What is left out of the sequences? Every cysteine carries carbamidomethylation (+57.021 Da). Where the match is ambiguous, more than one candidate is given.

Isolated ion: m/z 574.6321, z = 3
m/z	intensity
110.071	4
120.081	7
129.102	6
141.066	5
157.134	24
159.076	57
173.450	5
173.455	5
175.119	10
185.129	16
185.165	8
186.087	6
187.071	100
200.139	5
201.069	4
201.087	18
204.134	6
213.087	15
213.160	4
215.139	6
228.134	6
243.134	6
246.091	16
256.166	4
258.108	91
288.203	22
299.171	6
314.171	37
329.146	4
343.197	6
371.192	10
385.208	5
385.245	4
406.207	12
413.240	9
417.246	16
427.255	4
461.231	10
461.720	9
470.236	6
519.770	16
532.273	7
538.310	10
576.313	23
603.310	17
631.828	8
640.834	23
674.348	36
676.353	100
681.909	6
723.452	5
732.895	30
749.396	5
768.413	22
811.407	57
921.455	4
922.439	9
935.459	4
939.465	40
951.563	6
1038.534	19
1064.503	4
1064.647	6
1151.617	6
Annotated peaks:
imm(H): 110.071
int. AI-CO: 157.134
a(2)+: 159.076
y(1)+: 175.119
int. AI: 185.129
int. LV-CO: 185.165
b(2)+: 187.071
int. VQ-CO: 200.139
int. AE: 201.087
int. LV: 213.160
int. EL-CO: 215.139
int. VQ: 228.134
int. EL: 243.134
int. AAI: 256.166
b(3)+: 258.108
y(2)+: 288.203
int. IAE: 314.171
a(4)+: 343.197
b(4)+: 371.192
int. AIAE: 385.208
y(7)++: 406.207
int. AELV: 413.240
y(3)+: 417.246
int. IAEL: 427.255
y(8)-H2O++: 461.231
y(8)-NH3++: 461.720
y(8)++: 470.236
y(9)++: 519.770
y(4)+: 532.273
y(10)++: 576.313
y(5)+: 603.310
y(11)-H2O++: 631.828
y(11)++: 640.834
y(6)+: 674.348
y(12)++: 676.353
y(13)++: 732.895
y(14)++: 768.413
y(7)+: 811.407
y(8)-H2O+: 921.455
y(8)-NH3+: 922.439
y(8)+: 939.465
y(9)+: 1038.534
y(10)+: 1151.617
Proposed peptide: DAAIAELVQHAADELR - 99%
Formula: C73H120N22O26
Theoretical neutral mass: 1720.8744 Da
Bonds covered: 14 of 15
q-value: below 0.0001
Protein: Ferritin-like protein (SMUL_1347, A0AA86DXX3)
Protein positions: 48-63
Protein's organism: Sulfurospirillum multivorans
Residues whose order the peaks leave open: D1-A2

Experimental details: The study's record names Sulfurospirillum multivorans and Sulfurospirillum cavolei NBRC 109482. The sample: material: cells; extract: crude extract, short SDS gel cleanup. Digestion enzyme: trypsin. Data were collected with HCD fragmentation on Orbitrap Fusion.